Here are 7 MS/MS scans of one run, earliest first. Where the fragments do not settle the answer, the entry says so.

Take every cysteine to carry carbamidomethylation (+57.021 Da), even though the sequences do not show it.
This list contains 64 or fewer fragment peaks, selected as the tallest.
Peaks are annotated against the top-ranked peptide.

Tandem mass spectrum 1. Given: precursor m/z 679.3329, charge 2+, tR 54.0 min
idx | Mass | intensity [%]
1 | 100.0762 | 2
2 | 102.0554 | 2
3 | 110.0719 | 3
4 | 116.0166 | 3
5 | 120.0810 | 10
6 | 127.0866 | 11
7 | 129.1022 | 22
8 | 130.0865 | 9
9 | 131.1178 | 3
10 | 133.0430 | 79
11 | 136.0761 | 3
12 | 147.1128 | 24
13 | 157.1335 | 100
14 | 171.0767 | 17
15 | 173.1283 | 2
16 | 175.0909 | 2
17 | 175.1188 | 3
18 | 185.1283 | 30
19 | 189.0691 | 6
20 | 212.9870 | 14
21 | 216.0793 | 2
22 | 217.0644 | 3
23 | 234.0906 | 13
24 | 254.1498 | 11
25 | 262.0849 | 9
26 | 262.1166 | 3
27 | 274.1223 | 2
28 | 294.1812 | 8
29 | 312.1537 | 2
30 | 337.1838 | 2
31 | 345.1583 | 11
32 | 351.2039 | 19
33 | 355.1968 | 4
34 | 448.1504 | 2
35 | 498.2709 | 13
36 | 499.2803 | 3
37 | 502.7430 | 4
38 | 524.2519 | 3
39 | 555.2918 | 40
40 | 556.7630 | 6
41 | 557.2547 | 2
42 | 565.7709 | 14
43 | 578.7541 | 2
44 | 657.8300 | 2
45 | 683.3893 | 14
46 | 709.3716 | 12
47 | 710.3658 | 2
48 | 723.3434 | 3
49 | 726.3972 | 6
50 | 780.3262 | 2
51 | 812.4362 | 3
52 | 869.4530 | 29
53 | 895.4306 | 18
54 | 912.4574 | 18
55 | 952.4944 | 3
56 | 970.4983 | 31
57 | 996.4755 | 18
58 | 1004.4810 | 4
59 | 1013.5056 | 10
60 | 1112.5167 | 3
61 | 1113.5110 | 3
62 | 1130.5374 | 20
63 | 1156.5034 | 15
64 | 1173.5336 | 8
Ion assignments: 147.1128 (y1 +K); 294.1812 (y2 +F); 351.2039 (y3 +G); 498.2709 (y4 +F); 555.2918 (y5 +G); 726.3972 (y6 +K(carb)); 912.4574 (y8 +GE); 1013.5056 (y9 +T); 1173.5336 (y10 +C); 185.1283 (b2 +AL); 345.1583 (b3 +C); 129.1022 (y1-H2O); 130.0865 (y1-NH3); 709.3716 (y6-NH3); 895.4306 (y8-NH3); 996.4755 (y9-NH3); 1156.5034 (y10-NH3); 578.7541 (y10-NH3++); 157.1335 (a2); 234.0906 (internal-CT-CO); 262.0849 (internal-CT); 262.1166 (internal-GFG); 274.1223 (internal-LC); 448.1504 (internal-CTGE); 102.0554 (immonium E); 120.0810 (immonium F); 133.0430 (immonium C(cam))
Possible identities:
- ALCTGEK(carb)GFGFK - 85%
Monoisotopic mass: 1356.6496 Da
Precursor neutral mass: 1356.651 Da
Residues whose order the peaks leave open: A1-L2, G5-E6

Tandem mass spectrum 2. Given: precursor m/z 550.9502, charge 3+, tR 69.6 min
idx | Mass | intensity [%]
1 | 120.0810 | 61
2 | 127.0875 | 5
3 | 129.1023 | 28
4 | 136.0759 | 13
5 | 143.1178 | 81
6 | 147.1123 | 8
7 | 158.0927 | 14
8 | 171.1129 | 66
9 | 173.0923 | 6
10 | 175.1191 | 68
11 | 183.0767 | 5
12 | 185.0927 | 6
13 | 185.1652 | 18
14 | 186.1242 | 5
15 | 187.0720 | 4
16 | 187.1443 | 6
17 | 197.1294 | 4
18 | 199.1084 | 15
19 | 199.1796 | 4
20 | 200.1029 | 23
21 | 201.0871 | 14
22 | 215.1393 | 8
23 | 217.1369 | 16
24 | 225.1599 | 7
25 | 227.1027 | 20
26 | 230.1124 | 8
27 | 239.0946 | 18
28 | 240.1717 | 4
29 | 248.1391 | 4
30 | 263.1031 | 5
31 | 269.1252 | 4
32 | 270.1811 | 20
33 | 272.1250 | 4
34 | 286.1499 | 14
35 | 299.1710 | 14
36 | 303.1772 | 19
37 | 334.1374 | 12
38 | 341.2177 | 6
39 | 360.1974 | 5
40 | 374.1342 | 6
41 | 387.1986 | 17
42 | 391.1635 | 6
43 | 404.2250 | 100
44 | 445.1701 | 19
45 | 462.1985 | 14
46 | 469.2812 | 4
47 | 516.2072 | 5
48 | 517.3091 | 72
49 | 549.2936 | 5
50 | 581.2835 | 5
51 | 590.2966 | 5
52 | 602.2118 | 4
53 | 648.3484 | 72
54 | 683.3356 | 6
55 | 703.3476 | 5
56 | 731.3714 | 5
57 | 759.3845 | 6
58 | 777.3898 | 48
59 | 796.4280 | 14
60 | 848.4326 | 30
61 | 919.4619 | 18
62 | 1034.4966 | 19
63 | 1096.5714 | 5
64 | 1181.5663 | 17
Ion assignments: 175.1191 (y1 +R); 303.1772 (y2 +Q); 404.2250 (y3 +T); 517.3091 (y4 +I); 648.3484 (y5 +M); 777.3898 (y6 +E); 848.4326 (y7 +A); 919.4619 (y8 +A); 1034.4966 (y9 +D); 1181.5663 (y10 +F); 171.1129 (b2 +AV); 270.1811 (b3 +V); 341.2177 (b4 +A); 469.2812 (b5 +Q); 731.3714 (b7 +FD); 158.0927 (y1-NH3); 286.1499 (y2-NH3); 387.1986 (y3-NH3); 759.3845 (y6-H2O); 143.1178 (a2); 173.0923 (internal-AE-CO); 183.0767 (internal-AE-H2O); 187.0720 (internal-DA); 187.1443 (internal-IT-CO); 197.1294 (internal-IT-H2O); 200.1029 (internal-AQ); 201.0871 (internal-AE); 215.1393 (internal-IT); 230.1124 (internal-TQ); 263.1031 (internal-FD); 272.1250 (internal-AAE); 299.1710 (internal-VAQ); 334.1374 (internal-FDA); 391.1635 (internal-QFD); 462.1985 (internal-AQFD); 120.0810 (immonium F)
Possible identities:
- AVVAQFDAAEMITQR selected as M+1 - 99%
Monoisotopic mass: 1648.8243 Da
Precursor neutral mass: 1649.829 Da (M+1 peak)
Residues whose order the peaks leave open: A1-V2

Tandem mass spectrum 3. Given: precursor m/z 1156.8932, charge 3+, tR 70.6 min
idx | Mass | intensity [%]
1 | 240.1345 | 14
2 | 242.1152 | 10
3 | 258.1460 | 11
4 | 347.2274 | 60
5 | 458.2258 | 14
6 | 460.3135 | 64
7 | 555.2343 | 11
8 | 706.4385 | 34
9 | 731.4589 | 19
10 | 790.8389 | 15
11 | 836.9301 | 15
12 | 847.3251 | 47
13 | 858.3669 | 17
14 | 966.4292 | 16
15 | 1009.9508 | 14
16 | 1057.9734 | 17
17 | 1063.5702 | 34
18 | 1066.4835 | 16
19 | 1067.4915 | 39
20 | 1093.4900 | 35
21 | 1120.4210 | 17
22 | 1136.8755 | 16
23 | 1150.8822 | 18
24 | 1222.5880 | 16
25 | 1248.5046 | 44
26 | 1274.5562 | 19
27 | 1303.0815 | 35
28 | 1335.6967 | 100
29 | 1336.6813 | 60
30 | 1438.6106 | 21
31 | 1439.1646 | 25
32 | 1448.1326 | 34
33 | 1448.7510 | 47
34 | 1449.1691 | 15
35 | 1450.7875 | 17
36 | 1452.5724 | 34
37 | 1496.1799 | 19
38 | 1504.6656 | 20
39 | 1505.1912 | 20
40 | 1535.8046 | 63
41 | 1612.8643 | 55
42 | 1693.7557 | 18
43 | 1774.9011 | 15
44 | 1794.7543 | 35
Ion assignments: 347.2274 (y3 +ISK); 460.3135 (y4 +L); 731.4589 (y7 +GTL); 1063.5702 (y11); 1335.6967 (y15); 1448.7510 (y16 +L); 1535.8046 (y17 +S); 836.9301 (y18++ +H); 1505.1912 (y29++); 258.1460 (b2 +KE); 458.2258 (b4 +AE); 847.3251 (b7 +NCD); 1120.4210 (b9 +CL); 1248.5046 (b10 +Q); 1452.5724 (b12 +GF); 790.8389 (b13++ +Q); 1693.7557 (b14 +L); 1794.7543 (b15 +T); 966.4292 (b16++ +H); 1009.9508 (b17++ +S); 1066.4835 (b18++ +L); 1274.5562 (b24++); 1303.0815 (b25++ +G); 1439.1646 (y28-H2O++); 1496.1799 (y29-H2O++); 240.1345 (b2-H2O); 555.2343 (b5-NH3); 1057.9734 (b18-NH3++); 1438.6106 (b28-H2O++)
Possible identities:
- KEAENCDCLQGFQLTHSLGGGTGSGMGTLLISK selected as M+2 - 99%
Monoisotopic mass: 3465.6327 Da
Precursor neutral mass: 3467.658 Da (M+2 peak)
Residues whose order the peaks leave open: K1-E2, A3-E4, N5-D7, C8-L9, G11-F12, G19-T22, G23-S24, G27-L29, I31-K33

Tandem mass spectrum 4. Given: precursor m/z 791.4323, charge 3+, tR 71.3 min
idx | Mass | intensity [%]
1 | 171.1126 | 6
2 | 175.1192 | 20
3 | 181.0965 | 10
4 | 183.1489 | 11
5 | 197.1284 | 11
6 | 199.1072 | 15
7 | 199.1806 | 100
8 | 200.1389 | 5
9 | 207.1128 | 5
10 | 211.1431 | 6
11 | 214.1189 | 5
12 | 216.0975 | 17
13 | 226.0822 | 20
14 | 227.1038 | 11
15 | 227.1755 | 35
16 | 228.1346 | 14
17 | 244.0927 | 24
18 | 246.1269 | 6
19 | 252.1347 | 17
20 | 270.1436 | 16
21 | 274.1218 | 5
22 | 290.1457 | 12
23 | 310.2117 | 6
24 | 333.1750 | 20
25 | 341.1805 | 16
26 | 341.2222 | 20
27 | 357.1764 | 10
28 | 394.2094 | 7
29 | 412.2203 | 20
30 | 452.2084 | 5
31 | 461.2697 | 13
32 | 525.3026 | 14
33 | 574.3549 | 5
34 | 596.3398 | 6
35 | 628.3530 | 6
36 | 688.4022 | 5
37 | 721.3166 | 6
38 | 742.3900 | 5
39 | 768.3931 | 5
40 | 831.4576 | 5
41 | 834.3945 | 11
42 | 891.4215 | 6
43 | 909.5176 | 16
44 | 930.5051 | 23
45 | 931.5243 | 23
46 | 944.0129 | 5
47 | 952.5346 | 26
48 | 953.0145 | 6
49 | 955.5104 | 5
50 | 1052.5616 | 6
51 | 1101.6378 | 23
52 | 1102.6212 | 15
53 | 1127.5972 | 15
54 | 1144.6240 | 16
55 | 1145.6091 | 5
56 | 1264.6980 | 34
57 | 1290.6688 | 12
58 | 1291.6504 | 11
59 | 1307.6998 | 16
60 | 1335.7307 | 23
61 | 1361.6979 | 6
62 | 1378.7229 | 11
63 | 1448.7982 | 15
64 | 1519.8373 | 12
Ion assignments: no assignments
Possible identities: no reliable match
Precursor neutral mass: 2371.275 Da

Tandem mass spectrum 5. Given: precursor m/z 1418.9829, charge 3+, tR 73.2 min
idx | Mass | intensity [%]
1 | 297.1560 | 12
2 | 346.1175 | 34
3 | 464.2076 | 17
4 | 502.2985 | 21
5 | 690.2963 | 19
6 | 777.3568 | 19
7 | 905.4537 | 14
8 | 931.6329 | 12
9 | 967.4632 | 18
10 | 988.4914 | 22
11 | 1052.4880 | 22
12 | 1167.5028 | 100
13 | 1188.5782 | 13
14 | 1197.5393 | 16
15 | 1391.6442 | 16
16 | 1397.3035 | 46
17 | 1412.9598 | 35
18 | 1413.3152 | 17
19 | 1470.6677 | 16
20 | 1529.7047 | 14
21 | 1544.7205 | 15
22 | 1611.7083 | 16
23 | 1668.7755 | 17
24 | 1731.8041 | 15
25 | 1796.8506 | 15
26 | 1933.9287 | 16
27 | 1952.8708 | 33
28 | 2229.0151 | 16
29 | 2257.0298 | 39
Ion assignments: 502.2985 (y4); 777.3568 (y6 +CD); 905.4537 (y7 +K); 1052.4880 (y8 +M(ox)); 1529.7047 (y12); 1731.8041 (y14 +TT); 464.2076 (b3 +FRC); 690.2963 (b5 +PE); 1167.5028 (b9); 1668.7755 (b14); 2257.0298 (b20); 1197.5393 (b21++ +H); 988.4914 (y8-CH4SO); 1796.8506 (y15-CH4SO); 1412.9598 (prec-NH3+++)
Possible identities:
- FRCPEAMFQPSFLGMESAGIHETTYNSIM(ox)KCDVDIR selected as M+1 - 90%
Monoisotopic mass: 4252.9149 Da
Precursor neutral mass: 4253.927 Da (M+1 peak)
Residues whose order the peaks leave open: F1-C3, P4-E5, A6-Q9, P10-G14, M15-I20, Y25-I28, C31-D32, V33-R36

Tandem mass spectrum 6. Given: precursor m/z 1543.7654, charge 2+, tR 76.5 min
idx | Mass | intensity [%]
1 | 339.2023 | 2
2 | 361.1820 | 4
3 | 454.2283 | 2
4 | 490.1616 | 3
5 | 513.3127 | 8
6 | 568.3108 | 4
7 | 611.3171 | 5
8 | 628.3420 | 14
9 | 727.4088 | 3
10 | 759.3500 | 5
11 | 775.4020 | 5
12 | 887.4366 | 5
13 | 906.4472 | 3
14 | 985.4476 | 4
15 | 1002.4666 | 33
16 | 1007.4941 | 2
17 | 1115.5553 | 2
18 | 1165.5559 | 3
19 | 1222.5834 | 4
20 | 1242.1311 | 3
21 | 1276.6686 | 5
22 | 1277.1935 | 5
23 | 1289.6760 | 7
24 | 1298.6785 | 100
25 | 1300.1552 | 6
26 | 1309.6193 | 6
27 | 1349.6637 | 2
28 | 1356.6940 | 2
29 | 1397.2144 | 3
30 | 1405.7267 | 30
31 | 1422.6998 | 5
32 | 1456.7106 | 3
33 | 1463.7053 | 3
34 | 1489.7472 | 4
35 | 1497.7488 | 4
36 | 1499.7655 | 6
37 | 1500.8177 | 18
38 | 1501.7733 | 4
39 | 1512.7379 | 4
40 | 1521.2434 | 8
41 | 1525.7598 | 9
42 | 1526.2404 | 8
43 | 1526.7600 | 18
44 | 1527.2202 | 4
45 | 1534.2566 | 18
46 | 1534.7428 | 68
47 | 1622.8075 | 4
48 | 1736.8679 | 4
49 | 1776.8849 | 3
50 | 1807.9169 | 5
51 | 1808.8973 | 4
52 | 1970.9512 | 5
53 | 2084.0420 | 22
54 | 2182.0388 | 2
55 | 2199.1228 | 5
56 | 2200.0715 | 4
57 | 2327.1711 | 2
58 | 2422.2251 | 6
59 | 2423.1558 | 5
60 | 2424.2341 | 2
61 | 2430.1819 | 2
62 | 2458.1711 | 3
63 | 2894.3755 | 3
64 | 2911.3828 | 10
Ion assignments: 361.1820 (y3 +ADR); 628.3420 (y6 +PGI); 775.4020 (y7 +F); 906.4472 (y8 +M); 1007.4941 (y9 +T); 1165.5559 (y11 +GT); 1222.5834 (y12 +G); 1309.6193 (y13 +S); 1422.6998 (y14 +L); 1622.8075 (y16 +TV); 1736.8679 (y17 +N); 1807.9169 (y18 +A); 1970.9512 (y19 +Y); 2084.0420 (y20 +L); 2327.1711 (y22 +KD); 1242.1311 (y23++ +R); 1298.6785 (y24++ +I); 1405.7267 (y26++ +VD); 490.1616 (b4); 759.3500 (b6 +IR); 887.4366 (b7 +K); 1002.4666 (b8 +D); 1115.5553 (b9 +L); 1349.6637 (b11 +YA); 1463.7053 (b12 +N); 1776.8849 (b15 +TVL); 2458.1711 (b22); 2911.3828 (b27); 611.3171 (y6-NH3); 2182.0388 (y21-NH3); 1289.6760 (y24-H2O++); 1397.2144 (y26-NH3++); 985.4476 (b8-NH3); 2894.3755 (b27-NH3); 2430.1819 (a22); 1534.2566 (prec-H2O++); 1534.7428 (prec-NH3++); 339.2023 (internal-PGIA); 454.2283 (internal-PGIAD); 513.3127 (internal-DIRK)
Possible identities:
- CDVDIRKDLYANTVLSGGTTMFPGIADR selected as M+1 - 99%
Monoisotopic mass: 3084.5009 Da
Precursor neutral mass: 3085.516 Da (M+1 peak)
Residues whose order the peaks leave open: C1-D2, V3-D4, T13-V14, G18-T19, P23-I25, A26-D27

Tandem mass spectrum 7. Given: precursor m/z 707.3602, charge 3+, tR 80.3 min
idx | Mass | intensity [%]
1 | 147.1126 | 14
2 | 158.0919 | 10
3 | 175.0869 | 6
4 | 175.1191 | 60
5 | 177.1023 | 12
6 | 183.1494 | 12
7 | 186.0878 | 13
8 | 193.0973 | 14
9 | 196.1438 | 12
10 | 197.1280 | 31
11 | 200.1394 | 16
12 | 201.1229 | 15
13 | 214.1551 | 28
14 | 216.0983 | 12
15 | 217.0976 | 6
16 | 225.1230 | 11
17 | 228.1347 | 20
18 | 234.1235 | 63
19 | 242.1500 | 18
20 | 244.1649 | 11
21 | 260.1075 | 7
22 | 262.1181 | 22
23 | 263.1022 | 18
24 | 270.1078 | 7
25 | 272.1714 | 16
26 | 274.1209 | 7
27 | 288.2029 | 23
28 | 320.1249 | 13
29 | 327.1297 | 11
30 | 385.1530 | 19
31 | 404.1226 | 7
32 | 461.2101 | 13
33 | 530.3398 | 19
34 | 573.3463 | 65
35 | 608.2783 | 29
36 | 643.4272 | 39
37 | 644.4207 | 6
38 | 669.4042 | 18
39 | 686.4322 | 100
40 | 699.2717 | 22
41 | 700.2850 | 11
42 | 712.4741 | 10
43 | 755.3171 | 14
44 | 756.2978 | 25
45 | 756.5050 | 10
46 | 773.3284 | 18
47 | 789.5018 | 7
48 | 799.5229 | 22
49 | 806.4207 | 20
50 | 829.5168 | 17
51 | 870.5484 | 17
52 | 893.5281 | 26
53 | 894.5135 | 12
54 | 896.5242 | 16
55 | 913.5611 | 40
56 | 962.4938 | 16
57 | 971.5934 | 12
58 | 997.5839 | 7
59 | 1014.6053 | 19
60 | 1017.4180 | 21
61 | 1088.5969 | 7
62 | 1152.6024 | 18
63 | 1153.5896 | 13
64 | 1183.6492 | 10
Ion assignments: 175.1191 (y1 +R); 288.2029 (y2 +L); 573.3463 (y4 +NK(carb)); 686.4322 (y5 +L); 799.5229 (y6 +I); 913.5611 (y7 +N); 1014.6053 (y8 +T); 242.1500 (b2 +QL); 773.3284 (b7); 158.0919 (y1-NH3); 669.4042 (y5-NH3); 896.5242 (y7-NH3); 997.5839 (y8-NH3); 1183.6492 (y10-NH3); 225.1230 (b2-NH3); 385.1530 (b3-NH3); 699.2717 (b6-NH3); 755.3171 (b7-H2O); 756.2978 (b7-NH3); 1017.4180 (b9-H2O); 214.1551 (a2); 186.0878 (internal-NA); 200.1394 (internal-NI-CO); 216.0983 (internal-TN); 228.1347 (internal-NI); 263.1022 (internal-FD); 274.1209 (internal-LC); 320.1249 (internal-GFD); 404.1226 (internal-CEN)
Possible identities:
- QLCENAGFDATNILNK(carb)LR - 90%
Monoisotopic mass: 2119.0480 Da
Precursor neutral mass: 2119.059 Da
Residues whose order the peaks leave open: Q1-L2, C3-G7, F8-A10, N15-K16

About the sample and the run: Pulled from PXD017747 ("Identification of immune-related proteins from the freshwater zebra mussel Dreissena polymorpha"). The specimen is from Dreissena polymorpha. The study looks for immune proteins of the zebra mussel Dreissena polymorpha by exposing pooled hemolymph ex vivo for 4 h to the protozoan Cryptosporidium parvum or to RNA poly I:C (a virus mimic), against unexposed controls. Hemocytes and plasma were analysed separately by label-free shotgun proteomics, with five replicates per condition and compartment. Cleavage enzyme: trypsin. What were the spectra measured on? Q Exactive HF.